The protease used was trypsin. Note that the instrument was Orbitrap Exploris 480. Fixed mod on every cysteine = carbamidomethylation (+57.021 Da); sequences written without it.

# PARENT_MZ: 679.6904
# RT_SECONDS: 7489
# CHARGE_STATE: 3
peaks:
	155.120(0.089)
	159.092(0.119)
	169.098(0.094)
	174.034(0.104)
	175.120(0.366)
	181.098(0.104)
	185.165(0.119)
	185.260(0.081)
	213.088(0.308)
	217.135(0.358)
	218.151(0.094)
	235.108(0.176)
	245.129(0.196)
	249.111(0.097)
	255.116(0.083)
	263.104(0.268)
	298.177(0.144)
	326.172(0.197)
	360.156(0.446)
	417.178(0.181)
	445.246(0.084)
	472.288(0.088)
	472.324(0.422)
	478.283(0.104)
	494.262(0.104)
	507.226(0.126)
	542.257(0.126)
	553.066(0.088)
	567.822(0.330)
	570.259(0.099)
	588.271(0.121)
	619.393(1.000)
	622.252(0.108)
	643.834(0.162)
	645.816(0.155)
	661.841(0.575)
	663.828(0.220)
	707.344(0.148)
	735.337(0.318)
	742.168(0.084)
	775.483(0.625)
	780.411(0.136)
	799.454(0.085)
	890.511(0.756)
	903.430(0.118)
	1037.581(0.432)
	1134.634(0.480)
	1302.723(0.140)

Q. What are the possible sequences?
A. FDFPDIPAPFN[Deamidated]GVFAILR, 0.99

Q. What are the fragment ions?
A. [(175.12, "y1"), (472.32, "y4"), (619.39, "y5"), (775.48, "y7"), (890.51, "y8"), (1037.58, "y9"), (1134.63, "y10"), (567.82, "y10(2+)"), (1302.72, "y12"), (263.10, "b2"), (507.23, "b4"), (622.25, "b5"), (735.34, "b6"), (903.43, "b8"), (235.11, "a2"), (707.34, "a6"), (169.10, "int PA"), (213.09, "int PD"), (217.14, "int FP-CO"), (245.13, "int FP"), (326.17, "int PDI"), (360.16, "int DFP"), (417.18, "int PFN[Deamidated]G"), (494.26, "int PDIPA")]